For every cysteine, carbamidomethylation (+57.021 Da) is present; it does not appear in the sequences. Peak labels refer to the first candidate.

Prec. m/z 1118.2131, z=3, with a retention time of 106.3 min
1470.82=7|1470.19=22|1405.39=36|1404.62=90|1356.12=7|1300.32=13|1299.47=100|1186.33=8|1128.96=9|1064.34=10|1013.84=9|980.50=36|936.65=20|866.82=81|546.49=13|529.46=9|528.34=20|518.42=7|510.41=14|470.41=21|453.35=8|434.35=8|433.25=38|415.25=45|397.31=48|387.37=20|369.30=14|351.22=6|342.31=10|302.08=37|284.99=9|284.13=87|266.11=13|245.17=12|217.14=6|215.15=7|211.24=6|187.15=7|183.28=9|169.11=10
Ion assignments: y19(2+) 1064.34; y21(2+) 1186.33; y23(2+) 1299.47; y23(3+) 866.82; y24(2+) 1356.12; y25(2+) 1404.62; y25(3+) 936.65; y26(3+) 980.50; b3 302.08; b4 415.25; b5 546.49; b3-H2O 284.13; b4-H2O 397.31; b5-H2O 528.34; a4 387.37; a5 518.42; y18(2+) or b18-H2O(2+) 1013.84; y20(2+) or b20-H2O(2+) 1128.96; b5-H2O isotope 529.46
Peptide: ISTIMPLPEDETSWDTLDVMFATASGNVRR [0.90]
Molecular formula: C145H230N38O49S2 | Precursor mass error: +1.8 ppm | Backbone bonds with an ion: 7 of 29 | Taxon: Methylorubrum extorquens | Observed mass: 3351.617 Da

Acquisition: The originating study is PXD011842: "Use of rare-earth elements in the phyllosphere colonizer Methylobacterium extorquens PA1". The biological material was derived from Methylorubrum extorquens PA1. Conditions of this sample: strain: PA1; material: bacterial cells. The proteins underwent trypsin digestion. Fragment spectra were generated by HCD and measured on Orbitrap Fusion. Fragment m/z values are accurate only to about 0.5.